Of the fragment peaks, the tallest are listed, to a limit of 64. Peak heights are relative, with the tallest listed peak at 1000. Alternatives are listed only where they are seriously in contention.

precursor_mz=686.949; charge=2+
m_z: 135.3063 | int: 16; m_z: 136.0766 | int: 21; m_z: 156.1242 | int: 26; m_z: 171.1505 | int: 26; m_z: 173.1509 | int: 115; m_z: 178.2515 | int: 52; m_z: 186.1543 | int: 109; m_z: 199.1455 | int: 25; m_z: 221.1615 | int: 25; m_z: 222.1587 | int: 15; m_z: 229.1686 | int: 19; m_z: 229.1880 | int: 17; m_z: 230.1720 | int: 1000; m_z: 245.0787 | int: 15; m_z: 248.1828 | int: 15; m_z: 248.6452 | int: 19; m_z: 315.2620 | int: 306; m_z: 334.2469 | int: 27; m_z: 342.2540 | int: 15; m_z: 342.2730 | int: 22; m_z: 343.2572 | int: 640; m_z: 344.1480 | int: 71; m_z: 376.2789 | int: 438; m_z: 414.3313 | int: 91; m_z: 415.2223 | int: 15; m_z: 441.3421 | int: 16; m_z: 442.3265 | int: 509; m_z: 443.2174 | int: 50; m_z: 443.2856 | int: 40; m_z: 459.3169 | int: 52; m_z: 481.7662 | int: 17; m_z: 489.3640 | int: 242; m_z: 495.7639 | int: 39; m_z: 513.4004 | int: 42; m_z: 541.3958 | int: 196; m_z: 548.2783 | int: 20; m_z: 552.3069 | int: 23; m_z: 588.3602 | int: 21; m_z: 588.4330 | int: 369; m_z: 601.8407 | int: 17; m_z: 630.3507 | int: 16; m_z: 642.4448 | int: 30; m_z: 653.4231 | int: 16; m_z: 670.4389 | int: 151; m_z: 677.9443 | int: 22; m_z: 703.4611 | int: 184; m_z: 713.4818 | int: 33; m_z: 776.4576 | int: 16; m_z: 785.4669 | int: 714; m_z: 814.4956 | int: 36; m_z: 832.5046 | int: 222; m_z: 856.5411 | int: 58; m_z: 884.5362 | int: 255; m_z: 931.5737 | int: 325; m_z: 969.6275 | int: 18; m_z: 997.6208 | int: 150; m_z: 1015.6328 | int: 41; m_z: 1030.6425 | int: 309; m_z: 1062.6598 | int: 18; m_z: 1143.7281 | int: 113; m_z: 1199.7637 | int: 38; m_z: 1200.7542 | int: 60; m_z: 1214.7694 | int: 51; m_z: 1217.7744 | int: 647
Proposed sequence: (+229.16)-LVVEDVLK(+229.16)
Estimated confidence: confident, 99%
Calculated monoisotopic mass: 1371.8743 Da; Share of listed intensity explained: 78%; Precursor neutral mass: 1371.883 Da; Order taken from the database: none
Peak annotations:
int VV-28	171.15
int VV	199.15
intact tag	230.17
int ED	245.08
a1	315.26
b1	343.26
int VED	344.15
y1	376.28
a2	414.33
b2	442.33
int VVED	443.22
y2	489.36
a3	513.40
b3	541.40
y3	588.43
a4	642.44
b4	670.44
precursor-18^2	677.94
y4	703.46
b5	785.47
y5-18	814.50
y5	832.50
a6	856.54
b6	884.54
y6	931.57
a7	969.63
b7	997.62
y7	1030.64

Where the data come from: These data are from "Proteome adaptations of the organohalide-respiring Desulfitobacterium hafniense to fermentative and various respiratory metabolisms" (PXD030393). Species of origin: Desulfitobacterium hafniense DCB-2. Sample details: strain: DCB-2; material: cells; extract: OFF-Gel peptide fraction; fraction: 02. The protease used was trypsin. Spectra were recorded on Orbitrap Fusion Lumos using HCD fragmentation.